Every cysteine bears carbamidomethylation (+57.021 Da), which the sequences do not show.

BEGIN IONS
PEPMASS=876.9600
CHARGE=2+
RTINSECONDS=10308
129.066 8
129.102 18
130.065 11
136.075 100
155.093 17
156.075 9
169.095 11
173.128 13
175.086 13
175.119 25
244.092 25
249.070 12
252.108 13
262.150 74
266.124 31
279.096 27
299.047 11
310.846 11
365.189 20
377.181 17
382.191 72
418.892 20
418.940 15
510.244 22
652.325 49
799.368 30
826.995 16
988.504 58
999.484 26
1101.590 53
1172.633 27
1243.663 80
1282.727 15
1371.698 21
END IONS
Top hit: LMHQAALLGQALQ(+0.98)DSR
P(correct): 60%
Next best: LMHQAALLGQ(+0.98)ALQDSR (40%)
From protein: Thioredoxin reductase 1, cytoplasmic (TXNRD1, Q16881); Residues: 219-234; Organism: Homo sapiens; Neutral mass: 1751.905 Da
Interpreted peaks, assuming the first:
y1+ +R 175.119
y2+ +S 262.150
y3+ +D 377.181
y9+ 988.504
y10+ +L 1101.590
y11+ +A 1172.633
y12+ +A 1243.663
b3+ +LMH 382.191
b4+ +Q 510.244
b6+ +AA 652.325
internal HQ 266.124

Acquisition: The sample analysed here came from Homo sapiens. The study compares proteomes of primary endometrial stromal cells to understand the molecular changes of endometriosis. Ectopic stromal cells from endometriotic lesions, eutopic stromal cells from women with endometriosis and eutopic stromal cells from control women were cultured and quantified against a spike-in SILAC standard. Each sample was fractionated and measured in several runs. The sample: material: eutopic endometrial stromal cells; clinical group: control (no endometriosis); method: SILAC spike-in standard, Q Exactive LC-MS/MS. Proteolytic enzyme: trypsin. Precursors were fragmented using HCD.